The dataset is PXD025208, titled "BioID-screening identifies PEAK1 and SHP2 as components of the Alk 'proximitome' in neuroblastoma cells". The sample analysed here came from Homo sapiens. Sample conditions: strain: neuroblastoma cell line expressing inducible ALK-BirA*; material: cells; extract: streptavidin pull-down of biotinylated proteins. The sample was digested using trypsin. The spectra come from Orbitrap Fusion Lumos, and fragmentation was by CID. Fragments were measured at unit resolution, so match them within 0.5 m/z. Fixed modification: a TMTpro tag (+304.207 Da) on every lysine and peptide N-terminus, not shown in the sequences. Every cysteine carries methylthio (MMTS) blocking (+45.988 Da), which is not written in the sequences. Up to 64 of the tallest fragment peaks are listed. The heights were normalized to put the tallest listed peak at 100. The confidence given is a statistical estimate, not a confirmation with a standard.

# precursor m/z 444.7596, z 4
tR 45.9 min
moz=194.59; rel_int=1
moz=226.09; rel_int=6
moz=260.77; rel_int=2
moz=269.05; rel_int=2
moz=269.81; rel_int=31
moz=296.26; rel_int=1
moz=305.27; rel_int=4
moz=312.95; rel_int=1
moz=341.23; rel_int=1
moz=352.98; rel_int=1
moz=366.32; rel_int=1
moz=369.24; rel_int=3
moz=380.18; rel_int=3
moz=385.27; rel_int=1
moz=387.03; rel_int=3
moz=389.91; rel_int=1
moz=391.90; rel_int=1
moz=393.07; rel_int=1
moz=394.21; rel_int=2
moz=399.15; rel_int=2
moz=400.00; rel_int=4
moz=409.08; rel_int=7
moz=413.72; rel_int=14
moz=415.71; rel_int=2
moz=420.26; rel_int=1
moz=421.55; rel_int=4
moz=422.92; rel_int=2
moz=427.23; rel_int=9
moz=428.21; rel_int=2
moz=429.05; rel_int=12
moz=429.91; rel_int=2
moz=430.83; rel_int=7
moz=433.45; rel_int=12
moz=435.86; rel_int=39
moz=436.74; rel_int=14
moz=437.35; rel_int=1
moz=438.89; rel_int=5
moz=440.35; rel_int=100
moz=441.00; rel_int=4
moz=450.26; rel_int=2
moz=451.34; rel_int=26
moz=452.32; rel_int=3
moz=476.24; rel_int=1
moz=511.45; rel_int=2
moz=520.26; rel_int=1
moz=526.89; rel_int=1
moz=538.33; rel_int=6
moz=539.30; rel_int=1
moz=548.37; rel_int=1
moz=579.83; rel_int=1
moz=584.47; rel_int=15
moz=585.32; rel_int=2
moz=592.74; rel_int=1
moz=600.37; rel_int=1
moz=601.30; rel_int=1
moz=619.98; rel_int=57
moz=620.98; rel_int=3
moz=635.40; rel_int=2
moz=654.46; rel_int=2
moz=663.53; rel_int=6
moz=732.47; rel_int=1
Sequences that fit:
1) VPVHDVTDASK | very high, 99%
Elemental formula: C66[13C]14H132N16[15N]4O24; Calculated monoisotopic mass: 1775.0074 Da; Mass error: +1.0 ppm; Explained intensity: 64%; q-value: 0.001; Protein: Filamin-A (FLNA, P21333); Protein's organism: Homo sapiens; Order not fixed by the main ion series: V1-H4, T7-D8
Interpreted peaks: y2++ = 269.81 | y3++ = 305.27 | b4++ = 369.24 | y5++ = 413.72 | b5++ = 427.23 | y1-H2O+ = 433.45 | precursor-H2O++++ = 440.35 | y1+ = 451.34 | y1+ isotope = 452.32 | y2+ = 538.33 | y2+ isotope = 539.30 | b8++ = 584.47 | b9++ = 619.98 | b10++ = 663.53